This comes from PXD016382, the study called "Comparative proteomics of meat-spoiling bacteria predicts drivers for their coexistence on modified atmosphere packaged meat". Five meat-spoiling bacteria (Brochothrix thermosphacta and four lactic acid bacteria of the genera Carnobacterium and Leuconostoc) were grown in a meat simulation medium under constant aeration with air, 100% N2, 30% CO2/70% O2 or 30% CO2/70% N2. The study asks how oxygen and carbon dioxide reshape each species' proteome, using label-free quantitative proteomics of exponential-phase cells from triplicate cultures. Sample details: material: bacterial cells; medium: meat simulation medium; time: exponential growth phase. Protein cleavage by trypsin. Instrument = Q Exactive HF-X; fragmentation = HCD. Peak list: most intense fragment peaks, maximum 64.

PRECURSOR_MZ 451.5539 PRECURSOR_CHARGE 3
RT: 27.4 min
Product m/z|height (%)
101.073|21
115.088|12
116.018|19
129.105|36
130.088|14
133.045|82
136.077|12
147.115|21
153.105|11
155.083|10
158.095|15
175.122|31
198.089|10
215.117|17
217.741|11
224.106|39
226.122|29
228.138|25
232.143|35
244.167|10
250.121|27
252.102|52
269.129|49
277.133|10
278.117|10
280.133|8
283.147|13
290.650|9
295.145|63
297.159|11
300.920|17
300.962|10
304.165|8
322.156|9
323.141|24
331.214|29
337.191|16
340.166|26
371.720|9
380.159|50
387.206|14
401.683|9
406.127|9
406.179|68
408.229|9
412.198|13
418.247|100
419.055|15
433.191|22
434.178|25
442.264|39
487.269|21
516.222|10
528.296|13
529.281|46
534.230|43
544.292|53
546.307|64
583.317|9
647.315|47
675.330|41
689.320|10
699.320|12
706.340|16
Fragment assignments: Q immonium = 101.073 | C(cam) immonium = 133.045 | y1-NH3 = 158.095 | y1 = 175.122 | y2-NH3 = 215.117 | y2 = 232.143 | y3 = 331.214 | y4 = 418.247 | b4-H2O = 516.222 | y5-H2O = 528.296 | y5-NH3 = 529.281 | b4 = 534.230 | y5 = 546.307 | b5-CH4SO = 583.317 | b5 = 647.315 | y6 = 706.340
Peptide matches:
1. KM[Oxidation]EELC[Carbamidomethyl]QSVGR (99%)
Molecular formula: C53H93N17O20S2; Theoretical neutral mass: 1351.6224 Da; Mass error: +12.9 ppm; Backbone bonds with an ion: 7 of 10; Residues whose order the peaks leave open: K1-E4